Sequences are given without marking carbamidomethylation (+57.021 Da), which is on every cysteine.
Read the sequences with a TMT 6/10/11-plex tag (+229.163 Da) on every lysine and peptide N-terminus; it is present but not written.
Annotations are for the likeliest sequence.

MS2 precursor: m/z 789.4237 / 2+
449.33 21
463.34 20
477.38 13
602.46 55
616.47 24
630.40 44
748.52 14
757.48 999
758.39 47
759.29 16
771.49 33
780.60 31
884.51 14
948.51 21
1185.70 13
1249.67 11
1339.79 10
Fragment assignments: y5 (630.40) | precursor-H2O(2+) (780.60) | y10-H2O(2+) (616.47) | b6 (948.51)
Leading candidate: VEM(+15.99)TLEVLNER
Confidence in the match: 0.90
Calculated mass: 1576.8333 Da
Mass error: -0.3 ppm
Intensity explained: 9%
Source protein: Myoferlin (Myof, Q69ZN7)
Protein's organism: Mus musculus
Precursor neutral mass: 1576.833 Da
Order not shown by the fragments: V1-E6, V7-R11

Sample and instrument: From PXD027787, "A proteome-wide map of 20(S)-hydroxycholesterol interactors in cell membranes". The sample was taken from Mus musculus. A biotinylated, photoreactive chemoproteomics probe mimicking the osteogenic oxysterol 20(S)-hydroxycholesterol was used to map its protein interactors in membranes of living mouse fibroblasts. Probe pulldowns with competition by 20(S)-hydroxycholesterol and related sterols were quantified by TMT multiplexing or label-free analysis. Sample details: strain: NIH3T3; material: cell lysate; extract: biotinylated 20(S)-hydroxycholesterol probe pulldown; method: TMT6plex labelling, real-time search. enzyme=trypsin. Precursor fragmentation: CID. Low-resolution MS/MS; allow 0.5 m/z on fragment masses.